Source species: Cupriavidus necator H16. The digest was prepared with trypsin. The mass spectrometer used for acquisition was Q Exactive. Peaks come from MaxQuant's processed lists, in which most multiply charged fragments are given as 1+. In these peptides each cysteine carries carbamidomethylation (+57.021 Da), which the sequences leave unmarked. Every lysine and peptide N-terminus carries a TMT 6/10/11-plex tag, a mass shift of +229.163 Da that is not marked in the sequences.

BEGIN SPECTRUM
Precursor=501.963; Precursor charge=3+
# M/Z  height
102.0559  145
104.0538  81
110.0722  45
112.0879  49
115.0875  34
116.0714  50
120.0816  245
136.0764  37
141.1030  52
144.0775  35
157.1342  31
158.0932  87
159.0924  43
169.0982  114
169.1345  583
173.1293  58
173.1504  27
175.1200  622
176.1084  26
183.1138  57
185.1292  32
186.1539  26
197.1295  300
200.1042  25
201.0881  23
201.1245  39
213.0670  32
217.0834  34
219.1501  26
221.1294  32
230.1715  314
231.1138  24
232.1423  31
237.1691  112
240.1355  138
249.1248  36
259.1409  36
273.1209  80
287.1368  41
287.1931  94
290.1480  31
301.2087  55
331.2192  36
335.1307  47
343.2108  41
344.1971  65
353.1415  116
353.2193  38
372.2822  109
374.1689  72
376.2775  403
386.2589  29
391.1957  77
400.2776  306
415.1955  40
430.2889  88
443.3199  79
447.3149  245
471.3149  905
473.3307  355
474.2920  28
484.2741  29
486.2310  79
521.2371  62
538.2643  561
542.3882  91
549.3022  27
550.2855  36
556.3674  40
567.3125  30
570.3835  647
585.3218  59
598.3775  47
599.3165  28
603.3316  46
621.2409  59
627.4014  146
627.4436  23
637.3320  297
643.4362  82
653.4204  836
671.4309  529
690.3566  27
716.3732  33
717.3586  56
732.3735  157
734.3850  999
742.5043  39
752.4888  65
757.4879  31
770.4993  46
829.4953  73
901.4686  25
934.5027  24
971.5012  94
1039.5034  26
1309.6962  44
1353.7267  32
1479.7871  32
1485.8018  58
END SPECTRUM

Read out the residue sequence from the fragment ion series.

Precursor m/z 501.963 at 3+ works out to 1502.867 Da neutral mass.

The y ladder begins at 19.018 (water plus a proton) and is read from the C-terminus:
y1 175.1200: +156.1022 = R
y2 290.1480: +115.0280 = D
y3 391.1957: +101.0477 = T
y4 538.2643: +147.0686 = F
y5 637.3320: +99.0677 = V
y6 734.3850: +97.0530 = P
y8 934.5027: +200.1177 = a mass that would fit L/I + S, or T + V
From the end of the y ladder to the whole peptide (MH+): 569.37 = an open gap

With a proton (1.007) as the starting point, the b ladder from the N-terminus reads:
b1 287.1931: +286.1858 = G with the terminal +229.16
b2 400.2776: +113.0845 = L/I
b3 471.3149: +71.0373 = A
b4 570.3835: +99.0686 = V
b5 671.4309: +101.0474 = T
b6 770.4993: +99.0684 = V

matched_peptide = GLAVTVPVFTDR; calculated_mass = 1502.866 Da. The ladders do not distinguish L from I.

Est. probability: 99%
Annotation: imm. R-NH3 (112.09), imm. F (120.08), int. LA-CO (157.13), y1-NH3+ (158.09), int. VP-CO (169.13), int. VT-CO (173.13), y1+ (175.12), int. VT-H2O (183.11), int. LA (185.13), int. VP (197.13), int. VT (201.12), int. TD (217.08), int. FT-CO (221.13), tag ion (230.17), int. FT-H2O (231.11), int. FT (249.12), y2-NH3+ (273.12), b1+ (287.19), y2+ (290.15), int. PVF (344.20), a2+ (372.28), y3-NH3+ (374.17), y3+ (391.20), b2+ (400.28), a3+ (443.32), b3+ (471.31), y4-NH3+ (521.24), y4+ (538.26), a4+ (542.39), b4+ (570.38), y5+ (637.33), a5+ (643.44), b5-H2O+ (653.42), b5+ (671.43), y6-H2O+ (716.37), y6-NH3+ (717.36), y6+ (734.39), a6+ (742.50), b6-H2O+ (752.49), b6+ (770.50), y8+ (934.50)